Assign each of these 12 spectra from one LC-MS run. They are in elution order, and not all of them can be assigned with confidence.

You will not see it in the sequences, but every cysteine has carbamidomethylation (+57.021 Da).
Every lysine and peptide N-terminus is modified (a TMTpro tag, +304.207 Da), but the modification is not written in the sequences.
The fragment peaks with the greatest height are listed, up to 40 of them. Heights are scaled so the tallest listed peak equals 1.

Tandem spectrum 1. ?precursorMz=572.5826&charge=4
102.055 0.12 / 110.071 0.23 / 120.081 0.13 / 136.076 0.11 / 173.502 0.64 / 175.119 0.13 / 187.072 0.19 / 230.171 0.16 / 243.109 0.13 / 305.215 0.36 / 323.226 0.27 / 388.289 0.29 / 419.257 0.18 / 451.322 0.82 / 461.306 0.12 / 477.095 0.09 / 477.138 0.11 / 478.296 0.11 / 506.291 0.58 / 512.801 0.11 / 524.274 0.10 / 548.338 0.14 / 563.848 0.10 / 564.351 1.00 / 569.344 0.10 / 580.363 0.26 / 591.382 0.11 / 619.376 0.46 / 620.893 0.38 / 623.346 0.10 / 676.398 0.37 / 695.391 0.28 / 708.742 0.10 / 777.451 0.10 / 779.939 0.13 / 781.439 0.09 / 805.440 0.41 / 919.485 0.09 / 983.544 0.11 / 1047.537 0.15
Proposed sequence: GGSLGENQIKDEK
Estimated confidence: 0.99
Next best: n/a
Bond coverage: 11 of 12
Order not shown by the fragments: G1-G2
Identified fragments:
  102.055 Imm-E
  187.072 int. GE
  243.109 int. NQ
  305.215 tag ion
  419.257 b2
  451.322 y1
  478.296 a3
  506.291 b3
  548.338 int. KD
  564.351 y4++
  580.363 y2
  591.382 a4
  619.376 b4
  620.893 y5++
  676.398 b5
  695.391 y3
  805.440 b6
  919.485 b7
  1047.537 b8

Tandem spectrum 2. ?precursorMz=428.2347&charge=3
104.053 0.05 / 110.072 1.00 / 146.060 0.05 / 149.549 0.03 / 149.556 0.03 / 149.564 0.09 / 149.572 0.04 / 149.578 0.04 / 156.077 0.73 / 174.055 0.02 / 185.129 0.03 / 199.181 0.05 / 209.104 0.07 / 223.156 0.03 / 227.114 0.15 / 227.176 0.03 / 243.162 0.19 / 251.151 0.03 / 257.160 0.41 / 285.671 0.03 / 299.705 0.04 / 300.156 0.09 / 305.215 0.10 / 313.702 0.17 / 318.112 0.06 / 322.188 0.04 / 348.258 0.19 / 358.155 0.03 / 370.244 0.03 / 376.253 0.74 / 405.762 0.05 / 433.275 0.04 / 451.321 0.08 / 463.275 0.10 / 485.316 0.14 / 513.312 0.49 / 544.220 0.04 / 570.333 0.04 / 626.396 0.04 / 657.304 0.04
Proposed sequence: AHLFYDGR
Estimated confidence: 0.60
Next best: n/a
Identified fragments:
  110.072 Imm-H
  223.156 int. HL-CO
  251.151 int. HL
  257.160 b2++
  305.215 tag ion
  313.702 b3++
  348.258 a1
  376.253 b1
  485.316 a2
  513.312 b2
  626.396 b3
  657.304 y5

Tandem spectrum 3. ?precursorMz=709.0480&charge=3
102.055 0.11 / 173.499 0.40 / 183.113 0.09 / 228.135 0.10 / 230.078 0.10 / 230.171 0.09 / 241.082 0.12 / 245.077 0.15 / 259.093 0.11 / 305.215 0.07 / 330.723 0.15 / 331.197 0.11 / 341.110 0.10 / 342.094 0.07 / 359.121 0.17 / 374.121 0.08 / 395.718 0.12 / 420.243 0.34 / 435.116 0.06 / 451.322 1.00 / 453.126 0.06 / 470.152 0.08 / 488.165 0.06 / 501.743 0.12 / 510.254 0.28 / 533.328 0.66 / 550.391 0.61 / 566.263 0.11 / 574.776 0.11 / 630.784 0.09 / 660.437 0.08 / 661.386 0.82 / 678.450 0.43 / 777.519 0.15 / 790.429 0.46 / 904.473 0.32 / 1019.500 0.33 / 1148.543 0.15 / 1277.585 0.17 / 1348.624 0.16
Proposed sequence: DIQENDEEAVQVK
Estimated confidence: 0.99
Next best: n/a
Bond coverage: 12 of 12
Order not shown by the fragments: none
Identified fragments:
  102.055 Imm-E
  228.135 int. VQ
  230.078 int. ND
  241.082 int. EE-H2O
  245.077 int. DE
  259.093 int. EE
  305.215 tag ion
  341.110 int. END-H2O
  359.121 int. END
  374.121 int. DEE
  420.243 b1
  451.322 y1
  488.165 int. ENDE
  533.328 b2
  550.391 y2
  660.437 y3-H2O
  661.386 b3
  678.450 y3
  777.519 y4
  790.429 b4
  904.473 b5
  1019.500 b6
  1148.543 b7
  1277.585 b8
  1348.624 b9

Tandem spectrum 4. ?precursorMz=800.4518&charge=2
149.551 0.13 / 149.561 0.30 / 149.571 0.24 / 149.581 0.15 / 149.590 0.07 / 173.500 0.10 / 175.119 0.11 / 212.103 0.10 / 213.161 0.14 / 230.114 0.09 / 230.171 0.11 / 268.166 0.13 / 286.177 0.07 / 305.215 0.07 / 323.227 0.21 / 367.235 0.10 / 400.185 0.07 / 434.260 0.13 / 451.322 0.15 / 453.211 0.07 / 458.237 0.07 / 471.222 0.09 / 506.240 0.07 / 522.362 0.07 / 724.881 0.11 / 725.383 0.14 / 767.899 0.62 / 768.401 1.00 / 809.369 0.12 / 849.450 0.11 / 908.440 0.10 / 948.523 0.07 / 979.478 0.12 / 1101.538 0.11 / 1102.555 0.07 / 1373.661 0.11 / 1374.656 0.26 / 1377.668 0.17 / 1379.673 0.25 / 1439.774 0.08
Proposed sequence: EEMDVAVAK
Estimated confidence: 0.90
Next best: n/a
Bond coverage: 6 of 8
Order not shown by the fragments: E2-D4
Identified fragments:
  305.215 tag ion
  434.260 b1
  451.322 y1
  522.362 y2
  809.369 b4
  908.440 b5
  979.478 b6

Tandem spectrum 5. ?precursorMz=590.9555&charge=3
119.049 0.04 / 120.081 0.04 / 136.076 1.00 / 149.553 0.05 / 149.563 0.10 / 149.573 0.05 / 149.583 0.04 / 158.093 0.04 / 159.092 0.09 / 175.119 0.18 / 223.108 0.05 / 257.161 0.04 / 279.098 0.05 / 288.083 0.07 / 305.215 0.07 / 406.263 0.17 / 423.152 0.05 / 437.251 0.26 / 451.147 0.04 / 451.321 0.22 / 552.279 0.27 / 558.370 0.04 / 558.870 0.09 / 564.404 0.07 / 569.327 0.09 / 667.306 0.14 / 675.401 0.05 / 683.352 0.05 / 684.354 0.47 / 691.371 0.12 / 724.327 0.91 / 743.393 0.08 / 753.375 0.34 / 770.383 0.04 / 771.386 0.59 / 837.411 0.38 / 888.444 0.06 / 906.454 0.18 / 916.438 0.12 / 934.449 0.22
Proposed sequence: TYDSYLGDDYVR
Estimated confidence: 0.99
Next best: n/a
Bond coverage: 10 of 11
Order not shown by the fragments: Y10-V11
Identified fragments:
  136.076 Imm-Y
  158.093 y1-NH3
  175.119 y1
  257.161 y2-NH3
  279.098 int. YD
  288.083 int. GDD
  305.215 tag ion
  406.263 b1
  437.251 y3
  451.147 int. GDDY
  552.279 y4
  569.327 b2
  667.306 y5
  684.354 b3
  724.327 y6
  743.393 a4
  753.375 b4-H2O
  771.386 b4
  837.411 y7
  906.454 a5
  916.438 b5-H2O
  934.449 b5

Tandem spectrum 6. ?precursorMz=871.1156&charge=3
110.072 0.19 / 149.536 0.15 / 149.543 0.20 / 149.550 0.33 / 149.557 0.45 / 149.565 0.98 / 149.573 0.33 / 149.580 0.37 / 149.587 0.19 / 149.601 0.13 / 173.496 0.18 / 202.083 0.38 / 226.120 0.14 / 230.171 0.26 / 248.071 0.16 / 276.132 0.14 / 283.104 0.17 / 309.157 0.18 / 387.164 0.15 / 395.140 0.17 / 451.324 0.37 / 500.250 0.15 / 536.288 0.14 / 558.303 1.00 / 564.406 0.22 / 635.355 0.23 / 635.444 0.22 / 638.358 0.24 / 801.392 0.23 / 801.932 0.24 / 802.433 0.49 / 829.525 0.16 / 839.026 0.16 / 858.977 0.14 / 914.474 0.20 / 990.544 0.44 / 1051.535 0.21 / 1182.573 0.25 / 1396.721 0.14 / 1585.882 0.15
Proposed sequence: ACVLQNPQTIMHIQDPASQR
Estimated confidence: 0.90
Next best: n/a
Bond coverage: 9 of 19
Order not shown by the fragments: A1-C2, L4-N6, P7-Q8, T9-I10, Q14-D15, P16-R20
Identified fragments:
  110.072 Imm-H
  536.288 b2
  558.303 y5
  635.355 b3
  801.392 y7
  914.474 y8
  990.544 b6
  1051.535 y9
  1182.573 y10
  1396.721 y12

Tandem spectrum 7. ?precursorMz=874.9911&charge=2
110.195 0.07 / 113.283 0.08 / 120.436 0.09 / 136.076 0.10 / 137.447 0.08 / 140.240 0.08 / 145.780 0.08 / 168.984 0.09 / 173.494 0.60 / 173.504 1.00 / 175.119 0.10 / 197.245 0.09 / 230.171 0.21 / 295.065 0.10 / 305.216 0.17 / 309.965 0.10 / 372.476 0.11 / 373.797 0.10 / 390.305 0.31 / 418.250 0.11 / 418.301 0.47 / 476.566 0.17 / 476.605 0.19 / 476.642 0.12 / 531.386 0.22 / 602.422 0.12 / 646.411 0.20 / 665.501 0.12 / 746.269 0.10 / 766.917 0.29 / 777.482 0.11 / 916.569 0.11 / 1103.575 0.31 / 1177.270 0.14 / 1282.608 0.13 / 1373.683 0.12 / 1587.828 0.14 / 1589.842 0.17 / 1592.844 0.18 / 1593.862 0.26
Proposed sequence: LIDAAGTLGTDELR
Estimated confidence: 0.90
Next best: n/a
Bond coverage: 4 of 13
Order not shown by the fragments: A4-L13
Identified fragments:
  175.119 y1
  305.216 tag ion
  390.305 a1
  418.301 b1
  531.386 b2
  646.411 b3
  1103.575 y11

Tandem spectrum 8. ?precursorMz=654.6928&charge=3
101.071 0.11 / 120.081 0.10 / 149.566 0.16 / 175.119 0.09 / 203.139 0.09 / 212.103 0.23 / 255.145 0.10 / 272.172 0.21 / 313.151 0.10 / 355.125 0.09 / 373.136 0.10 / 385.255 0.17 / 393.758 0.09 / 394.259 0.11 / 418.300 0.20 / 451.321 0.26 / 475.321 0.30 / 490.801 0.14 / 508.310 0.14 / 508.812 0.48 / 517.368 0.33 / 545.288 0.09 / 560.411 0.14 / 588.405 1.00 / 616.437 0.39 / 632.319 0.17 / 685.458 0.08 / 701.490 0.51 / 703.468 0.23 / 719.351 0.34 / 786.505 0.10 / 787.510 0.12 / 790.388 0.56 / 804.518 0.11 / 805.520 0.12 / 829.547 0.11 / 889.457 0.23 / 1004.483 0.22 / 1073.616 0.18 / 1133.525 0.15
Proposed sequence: LGLIQEDVASSCIPR
Estimated confidence: 0.99
Next best: n/a
Bond coverage: 14 of 14
Order not shown by the fragments: none
Identified fragments:
  101.071 Imm-Q
  175.119 y1
  255.145 y2-NH3
  272.172 y2
  355.125 int. QED-H2O
  373.136 int. QED
  385.255 y3
  418.300 b1
  475.321 b2
  545.288 y4
  560.411 a3
  588.405 b3
  632.319 y5
  701.490 b4
  719.351 y6
  790.388 y7
  829.547 b5
  889.457 y8
  1004.483 y9
  1073.616 b7
  1133.525 y10

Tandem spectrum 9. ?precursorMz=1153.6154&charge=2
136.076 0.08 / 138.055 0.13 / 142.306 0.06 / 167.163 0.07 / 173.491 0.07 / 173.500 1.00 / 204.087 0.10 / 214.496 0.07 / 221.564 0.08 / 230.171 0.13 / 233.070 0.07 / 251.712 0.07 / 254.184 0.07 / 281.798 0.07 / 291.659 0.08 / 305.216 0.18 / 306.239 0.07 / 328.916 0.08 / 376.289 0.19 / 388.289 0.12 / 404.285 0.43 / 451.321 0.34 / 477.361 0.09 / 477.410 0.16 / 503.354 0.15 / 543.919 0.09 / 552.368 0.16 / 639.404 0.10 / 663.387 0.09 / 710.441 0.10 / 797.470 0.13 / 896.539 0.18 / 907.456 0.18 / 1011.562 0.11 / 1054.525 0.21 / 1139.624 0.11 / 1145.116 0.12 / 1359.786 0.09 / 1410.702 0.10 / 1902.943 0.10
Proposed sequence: VVCEDFLQDVSASTK
Estimated confidence: 0.99
Next best: n/a
Bond coverage: 13 of 14
Order not shown by the fragments: E4-D5
Identified fragments:
  305.216 tag ion
  376.289 a1
  404.285 b1
  451.321 y1
  503.354 b2
  552.368 y2
  639.404 y3
  663.387 b3
  710.441 y4
  797.470 y5
  896.539 y6
  907.456 b5
  1011.562 y7
  1054.525 b6
  1139.624 y8
  1145.116 precursor-NH3++
  1410.702 b9
  1902.943 y14

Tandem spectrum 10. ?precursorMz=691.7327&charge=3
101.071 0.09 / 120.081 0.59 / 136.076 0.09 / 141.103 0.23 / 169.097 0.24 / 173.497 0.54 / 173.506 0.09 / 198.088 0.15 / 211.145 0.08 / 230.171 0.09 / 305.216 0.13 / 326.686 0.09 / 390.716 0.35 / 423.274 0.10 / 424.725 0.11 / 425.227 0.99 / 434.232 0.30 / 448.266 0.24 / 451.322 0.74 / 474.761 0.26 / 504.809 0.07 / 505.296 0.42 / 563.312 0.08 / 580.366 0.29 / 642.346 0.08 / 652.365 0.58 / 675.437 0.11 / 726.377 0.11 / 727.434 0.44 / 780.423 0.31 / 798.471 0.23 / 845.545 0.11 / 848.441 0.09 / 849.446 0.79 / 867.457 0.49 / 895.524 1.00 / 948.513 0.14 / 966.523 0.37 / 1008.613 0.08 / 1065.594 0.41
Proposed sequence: EAFQSVVLPAFEK
Estimated confidence: 0.99
Next best: n/a
Bond coverage: 11 of 12
Order not shown by the fragments: E1-A2
Identified fragments:
  101.071 Imm-Q
  120.081 Imm-F
  141.103 int. PA-CO
  169.097 int. PA
  211.145 int. LP
  305.216 tag ion
  448.266 y5++
  451.322 y1
  504.809 y6++
  505.296 b2
  580.366 y2
  652.365 b3
  727.434 y3
  780.423 b4
  798.471 y4
  849.446 b5-H2O
  867.457 b5
  895.524 y5
  948.513 b6-H2O
  966.523 b6
  1008.613 y6
  1065.594 b7

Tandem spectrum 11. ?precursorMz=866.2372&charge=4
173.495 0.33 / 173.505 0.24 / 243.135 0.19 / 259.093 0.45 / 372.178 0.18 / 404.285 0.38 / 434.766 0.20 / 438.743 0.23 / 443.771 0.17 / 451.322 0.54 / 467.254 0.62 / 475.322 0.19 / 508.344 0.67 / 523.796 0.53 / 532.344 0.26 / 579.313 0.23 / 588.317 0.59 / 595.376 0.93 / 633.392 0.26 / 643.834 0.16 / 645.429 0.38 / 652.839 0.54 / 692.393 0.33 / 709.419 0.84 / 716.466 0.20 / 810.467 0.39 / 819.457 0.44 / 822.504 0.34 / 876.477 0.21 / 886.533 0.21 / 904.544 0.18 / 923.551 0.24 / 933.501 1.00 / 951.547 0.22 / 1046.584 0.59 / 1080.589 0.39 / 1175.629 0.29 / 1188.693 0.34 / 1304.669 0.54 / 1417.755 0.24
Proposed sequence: VQLATSIGNPPVSLLQQCTNILSQGSK
Estimated confidence: 0.90
Next best: n/a
Bond coverage: 10 of 26
Order not shown by the fragments: T5-S6, I7-N9, P10-I21, S23-Q24, G25-S26
Identified fragments:
  404.285 b1
  451.322 y1
  532.344 b2
  595.376 y3
  645.429 b3
  716.466 b4
  810.467 y5
  886.533 b6-H2O
  904.544 b6
  923.551 y6
  1080.589 y17-NH3++
  1188.693 b9
Further peaks fit a co-eluting peptide: VAGTGEGGLEELVEELNSGK, charge 3, m/z 866.14; its peaks: b2 475.322, y2 508.344, b4 633.392, y4 709.419, b6 819.457, y5 822.504, b7 876.477, b8 933.501, y6 951.547, b9 1046.584, b10 1175.629, b11 1304.669, b12 1417.755

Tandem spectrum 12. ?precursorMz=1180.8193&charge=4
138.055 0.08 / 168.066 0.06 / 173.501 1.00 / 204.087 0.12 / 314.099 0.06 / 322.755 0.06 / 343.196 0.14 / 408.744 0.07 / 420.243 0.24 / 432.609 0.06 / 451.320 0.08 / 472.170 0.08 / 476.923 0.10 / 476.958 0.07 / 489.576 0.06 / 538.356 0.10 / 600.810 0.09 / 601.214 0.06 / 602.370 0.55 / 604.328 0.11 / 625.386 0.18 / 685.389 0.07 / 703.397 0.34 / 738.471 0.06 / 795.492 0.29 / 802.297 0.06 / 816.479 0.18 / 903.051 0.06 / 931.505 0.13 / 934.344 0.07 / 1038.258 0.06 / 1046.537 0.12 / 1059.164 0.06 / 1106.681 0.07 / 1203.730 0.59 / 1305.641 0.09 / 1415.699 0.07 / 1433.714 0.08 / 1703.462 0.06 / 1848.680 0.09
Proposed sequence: DPSVLDDTASQPGDSDEAFDFFEQQDEVQPPTLGLSSK
Estimated confidence: 0.90
Next best: n/a
Bond coverage: 14 of 37
Order not shown by the fragments: P2-S3, T8-Q11, P12-Q29, P31-L33
Identified fragments:
  420.243 b1
  451.320 y1
  472.170 int. PGDSD
  538.356 y2
  601.214 int. PGDSDE
  602.370 y9++
  604.328 b3
  625.386 y3
  685.389 b4-H2O
  703.397 b4
  738.471 y4
  795.492 y5
  816.479 b5
  931.505 b6
  1046.537 b7
  1106.681 y8
  1203.730 y9
  1415.699 b11-H2O
  1433.714 b11

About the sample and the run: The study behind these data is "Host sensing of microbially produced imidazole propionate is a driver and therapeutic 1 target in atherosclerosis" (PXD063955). The sample originates from Mus musculus. The study tests whether the microbial metabolite imidazole propionate (ImP) drives atherosclerosis through the imidazoline-1 receptor in myeloid cells. Mouse bone marrow-derived macrophages and embryonic fibroblasts were treated in vitro with or without ImP (10 µM), with or without the receptor antagonist AGN192403, for 3 h, then analysed by proteomics and phosphoproteomics. Enzyme: trypsin. Acquired on Orbitrap Fusion with HCD.